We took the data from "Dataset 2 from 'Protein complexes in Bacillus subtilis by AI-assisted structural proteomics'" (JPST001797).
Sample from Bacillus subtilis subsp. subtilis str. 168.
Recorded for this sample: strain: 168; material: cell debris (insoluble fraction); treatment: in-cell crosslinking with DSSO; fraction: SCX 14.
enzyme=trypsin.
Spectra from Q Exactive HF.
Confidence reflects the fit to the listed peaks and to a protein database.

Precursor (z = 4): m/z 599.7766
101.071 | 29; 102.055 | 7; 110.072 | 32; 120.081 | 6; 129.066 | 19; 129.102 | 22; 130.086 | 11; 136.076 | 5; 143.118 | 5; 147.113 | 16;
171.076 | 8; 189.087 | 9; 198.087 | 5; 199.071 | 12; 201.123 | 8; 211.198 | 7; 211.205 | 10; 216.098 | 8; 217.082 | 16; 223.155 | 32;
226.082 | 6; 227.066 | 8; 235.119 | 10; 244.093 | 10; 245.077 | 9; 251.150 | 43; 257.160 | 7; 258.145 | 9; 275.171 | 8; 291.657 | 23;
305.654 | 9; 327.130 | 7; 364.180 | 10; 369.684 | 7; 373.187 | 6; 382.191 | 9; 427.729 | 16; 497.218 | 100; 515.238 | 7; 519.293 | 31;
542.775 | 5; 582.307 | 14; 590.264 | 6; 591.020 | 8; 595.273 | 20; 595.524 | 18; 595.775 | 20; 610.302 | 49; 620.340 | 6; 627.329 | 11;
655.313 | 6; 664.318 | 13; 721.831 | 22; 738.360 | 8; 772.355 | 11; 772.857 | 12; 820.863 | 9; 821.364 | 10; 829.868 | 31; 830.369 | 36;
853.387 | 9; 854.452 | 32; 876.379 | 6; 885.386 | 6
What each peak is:
b4: 497.22
b5: 610.30
b2: 251.15
y14²⁺ iso1: 830.37
a2: 223.16
imm H: 110.07
y7: 854.45
y4: 519.29
y14²⁺: 829.87
imm Q: 101.07
y1-H2O: 129.10
y12²⁺: 721.83
p-NH3⁴⁺ iso1: 595.78
p-H2O⁴⁺: 595.27
p-NH3⁴⁺: 595.52
y1: 147.11
y7²⁺: 427.73
DT internal: 217.08
a5: 582.31
y11²⁺: 664.32
DT-H2O internal: 199.07
y13²⁺ iso1: 772.86
y1-NH3: 130.09
y13²⁺: 772.36
PH internal: 235.12
b3-H2O: 364.18
y14-H2O²⁺ iso1: 821.36
QD internal: 244.09
DE internal: 245.08
y2-NH3: 258.15
b5²⁺: 305.65
DT-CO internal: 189.09
y14-H2O²⁺: 820.86
b7: 853.39
b3: 382.19
y2: 275.17
NT internal: 216.10
b6: 738.36
DE-H2O internal: 227.07
imm E: 102.06
y13³⁺: 515.24
y2-H2O: 257.16
b6²⁺: 369.68
PFQ internal: 373.19
y11-H2O²⁺: 655.31
imm F: 120.08
y15-NH3²⁺: 885.39
y5: 620.34
NT-H2O internal: 198.09
y9²⁺: 542.78
Plausible peptides:
1. HIMDIQDTDENTEPHTPFQK - high, 99%
Calculated mass: 2395.0750 Da | Protein match: Protein translocase subunit SecDF (secDF, O32047) | Protein positions: 427-446 | Organism: Bacillus subtilis | Precursor neutral mass: 2395.077 Da | Stretches of unproven order: H1-I2, E10-N11, T12-E13, P14-H15, P17-F18